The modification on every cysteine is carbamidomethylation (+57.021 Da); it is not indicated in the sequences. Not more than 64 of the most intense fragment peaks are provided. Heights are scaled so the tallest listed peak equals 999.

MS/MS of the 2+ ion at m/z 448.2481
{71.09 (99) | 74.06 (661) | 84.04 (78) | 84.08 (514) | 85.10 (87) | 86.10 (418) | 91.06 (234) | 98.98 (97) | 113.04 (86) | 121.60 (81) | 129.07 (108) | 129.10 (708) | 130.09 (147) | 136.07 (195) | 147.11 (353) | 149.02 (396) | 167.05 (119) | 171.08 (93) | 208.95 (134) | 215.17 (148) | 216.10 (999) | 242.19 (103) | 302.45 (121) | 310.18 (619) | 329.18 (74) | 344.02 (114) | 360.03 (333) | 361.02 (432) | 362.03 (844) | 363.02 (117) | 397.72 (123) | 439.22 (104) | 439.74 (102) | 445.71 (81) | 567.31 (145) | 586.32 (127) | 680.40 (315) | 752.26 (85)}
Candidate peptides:
1) TNIKEYK (very high, 99%)
Modifications: none | Molecular formula: C40H66N10O13 | Calculated monoisotopic mass: 894.4811 Da | Error: +0.6 ppm | Bond coverage: 6 of 6 | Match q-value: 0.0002 | Organism: Homo sapiens | Neutral mass: 894.482 Da
Peak labels:
{71.09 (99) n/a | 74.06 (661) a1 | 84.04 (78) E-H2O immonium | 84.08 (514) K-NH3 immonium | 85.10 (87) n/a | 86.10 (418) L/I immonium | 91.06 (234) n/a | 98.98 (97) n/a | 113.04 (86) n/a | 121.60 (81) n/a | 129.07 (108) n/a | 129.10 (708) y1-H2O | 130.09 (147) y1-NH3 | 136.07 (195) Y immonium | 147.11 (353) y1 | 149.02 (396) n/a | 167.05 (119) n/a | 171.08 (93) n/a | 208.95 (134) n/a | 215.17 (148) n/a | 216.10 (999) b2 | 242.19 (103) int. IK | 302.45 (121) n/a | 310.18 (619) y2 | 329.18 (74) b3 | 344.02 (114) n/a | 360.03 (333) n/a | 361.02 (432) n/a | 362.03 (844) n/a | 363.02 (117) n/a | 397.72 (123) y6++ | 439.22 (104) y3 | 439.74 (102) precursor-NH3++ | 445.71 (81) n/a | 567.31 (145) y4 | 586.32 (127) b5 | 680.40 (315) y5 | 752.26 (85) n/a}

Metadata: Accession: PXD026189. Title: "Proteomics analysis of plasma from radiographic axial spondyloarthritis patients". This sample is of Homo sapiens origin. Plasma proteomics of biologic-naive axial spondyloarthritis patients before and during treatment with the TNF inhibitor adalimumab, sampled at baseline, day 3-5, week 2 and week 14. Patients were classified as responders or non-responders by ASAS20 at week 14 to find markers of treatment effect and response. Conditions of this sample: material: depleted plasma; treatment: adalimumab; clinical group: axial spondyloarthritis, non-responder. Digestion was done with trypsin. Run on Q Exactive HF.